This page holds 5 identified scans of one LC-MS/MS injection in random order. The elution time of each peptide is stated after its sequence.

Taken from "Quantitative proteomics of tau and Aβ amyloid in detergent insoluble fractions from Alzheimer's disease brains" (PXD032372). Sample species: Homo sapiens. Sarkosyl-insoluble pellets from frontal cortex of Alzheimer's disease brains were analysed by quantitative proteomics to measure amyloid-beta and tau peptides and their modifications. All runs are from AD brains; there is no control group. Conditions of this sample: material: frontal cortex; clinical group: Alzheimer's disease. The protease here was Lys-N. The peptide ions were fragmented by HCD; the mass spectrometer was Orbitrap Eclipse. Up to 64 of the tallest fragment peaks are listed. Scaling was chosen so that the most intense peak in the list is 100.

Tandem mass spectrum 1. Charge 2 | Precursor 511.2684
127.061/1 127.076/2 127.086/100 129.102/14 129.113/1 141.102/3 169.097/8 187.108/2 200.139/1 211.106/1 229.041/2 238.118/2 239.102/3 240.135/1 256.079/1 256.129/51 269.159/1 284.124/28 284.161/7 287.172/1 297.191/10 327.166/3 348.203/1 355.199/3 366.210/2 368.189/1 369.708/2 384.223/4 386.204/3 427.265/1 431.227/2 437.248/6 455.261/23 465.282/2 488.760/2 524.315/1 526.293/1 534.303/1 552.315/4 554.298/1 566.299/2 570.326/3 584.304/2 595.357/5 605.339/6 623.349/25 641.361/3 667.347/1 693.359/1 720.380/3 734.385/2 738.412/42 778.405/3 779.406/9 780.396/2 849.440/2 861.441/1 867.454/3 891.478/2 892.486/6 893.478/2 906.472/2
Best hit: [Carbamidomethyl]-PEPAKSAPAP - strong, 85%; or none of these - very weak, 15%
Annotation:
127.086 → a1
169.097 → y2-H2O
187.108 → y2
200.139 → internal AK
240.135 → internal APA
256.129 → a2
269.159 → internal AKS-H2O
284.124 → b2
284.161 → y3
287.172 → internal AKS
297.191 → internal PAK
327.166 → internal SAPA
355.199 → y4
369.708 → y8^2+
384.223 → internal PAKS
455.261 → internal PAKSA
552.315 → y6-H2O
570.326 → y6
623.349 → y7-H2O
641.361 → y7
667.347 → b6
720.380 → b7-H2O
738.412 → y8
849.440 → y9-H2O
867.454 → y9
906.472 → b9
Retention time: 24.9 min

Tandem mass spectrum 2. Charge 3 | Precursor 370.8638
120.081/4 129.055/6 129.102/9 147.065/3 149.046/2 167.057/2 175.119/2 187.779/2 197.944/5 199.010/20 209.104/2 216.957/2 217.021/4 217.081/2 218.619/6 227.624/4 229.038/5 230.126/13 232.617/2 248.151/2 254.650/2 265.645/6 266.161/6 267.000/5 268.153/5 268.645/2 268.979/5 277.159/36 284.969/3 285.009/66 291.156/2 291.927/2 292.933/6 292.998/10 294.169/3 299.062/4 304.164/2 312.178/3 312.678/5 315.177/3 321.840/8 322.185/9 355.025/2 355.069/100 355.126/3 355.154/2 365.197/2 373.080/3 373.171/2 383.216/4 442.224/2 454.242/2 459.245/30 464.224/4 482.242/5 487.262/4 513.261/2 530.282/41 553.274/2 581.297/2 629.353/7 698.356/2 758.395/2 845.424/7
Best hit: HKSEVAHRF - very strong, 99%
Annotation:
120.081 → F immonium
230.126 → y3^2+
232.617 → b4-H2O^2+
248.151 → b2-H2O
265.645 → y4^2+
266.161 → b2
291.156 → b5^2+
315.177 → y5^2+
322.185 → y2
442.224 → y3-NH3
454.242 → a4
459.245 → y3
464.224 → b4-H2O
482.242 → b4
487.262 → y8^2+
513.261 → y4-NH3
530.282 → y4
581.297 → b5
629.353 → y5
758.395 → y6
845.424 → y7
Retention time: 17.3 min

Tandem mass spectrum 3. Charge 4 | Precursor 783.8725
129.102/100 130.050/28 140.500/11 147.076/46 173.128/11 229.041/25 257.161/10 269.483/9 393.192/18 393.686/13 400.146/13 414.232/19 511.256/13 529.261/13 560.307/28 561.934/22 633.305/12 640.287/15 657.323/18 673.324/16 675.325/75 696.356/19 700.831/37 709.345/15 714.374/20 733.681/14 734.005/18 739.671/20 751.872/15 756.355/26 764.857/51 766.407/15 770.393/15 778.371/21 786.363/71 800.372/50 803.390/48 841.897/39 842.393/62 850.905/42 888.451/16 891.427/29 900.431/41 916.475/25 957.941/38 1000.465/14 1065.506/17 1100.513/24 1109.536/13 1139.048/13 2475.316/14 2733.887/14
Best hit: KQEAKEPAQC[Carbamidomethyl]TEQATVDTNSLQN[Deamidated]GDKLQ - very strong, 98%
Annotation:
130.050 → y1-NH3
147.076 → y1
257.161 → b2
393.192 → y7-H2O^2+
393.686 → y7-NH3^2+
414.232 → internal GDKL
560.307 → y5
657.323 → y6-H2O
675.325 → y6
696.356 → b6-H2O
700.831 → b12^2+
714.374 → b6
739.671 → b20^3+
756.355 → b13-NH3^2+
764.857 → b13^2+
786.363 → y7-NH3
800.372 → b14^2+
803.390 → y7
841.897 → b15-H2O^2+
842.393 → b15-NH3^2+
850.905 → b15^2+
891.427 → b16-H2O^2+
900.431 → b16^2+
916.475 → y8
957.941 → b17^2+
1065.506 → b19^2+
1100.513 → y10-NH3
Retention time: 44.3 min

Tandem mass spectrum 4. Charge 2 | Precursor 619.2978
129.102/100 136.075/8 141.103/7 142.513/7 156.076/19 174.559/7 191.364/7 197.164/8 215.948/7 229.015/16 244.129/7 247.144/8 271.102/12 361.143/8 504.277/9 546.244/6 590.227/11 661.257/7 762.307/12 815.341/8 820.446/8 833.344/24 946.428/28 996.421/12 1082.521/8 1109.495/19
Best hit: KYLATASTMDH - very strong, 99%
Annotation:
136.075 → Y immonium
156.076 → y1
244.129 → internal ATA
271.102 → y2
546.244 → y10-H2O^2+
590.227 → y5
661.257 → y6
762.307 → y7
815.341 → y8-H2O
833.344 → y8
946.428 → y9
1082.521 → b10
1109.495 → y10
Retention time: 28.7 min

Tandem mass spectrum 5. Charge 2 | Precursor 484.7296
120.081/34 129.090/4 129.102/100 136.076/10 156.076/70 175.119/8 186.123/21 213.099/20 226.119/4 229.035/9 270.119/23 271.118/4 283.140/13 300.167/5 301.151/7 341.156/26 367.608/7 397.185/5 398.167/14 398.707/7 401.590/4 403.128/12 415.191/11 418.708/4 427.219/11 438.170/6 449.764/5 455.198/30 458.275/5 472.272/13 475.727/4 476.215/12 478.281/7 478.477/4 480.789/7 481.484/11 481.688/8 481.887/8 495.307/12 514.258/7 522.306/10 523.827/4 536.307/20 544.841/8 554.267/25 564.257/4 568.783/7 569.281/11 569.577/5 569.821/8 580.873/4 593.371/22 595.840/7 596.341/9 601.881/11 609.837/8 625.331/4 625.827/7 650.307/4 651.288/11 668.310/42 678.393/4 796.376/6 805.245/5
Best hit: DGKNVNAGGH - very strong, 99%
Annotation:
156.076 → y1
186.123 → internal GK
213.099 → y2
270.119 → y3
283.140 → b3-H2O
300.167 → internal GKN
301.151 → b3
341.156 → y4
397.185 → b4-H2O
398.167 → b4-NH3
398.707 → y8^2+
415.191 → b4
418.708 → y9-NH3^2+
427.219 → y9^2+
438.170 → y5-NH3
455.198 → y5
475.727 → precursor-H2O^2+
476.215 → precursor-NH3^2+
514.258 → b5
554.267 → y6
651.288 → y7-NH3
668.310 → y7
Retention time: 64.1 min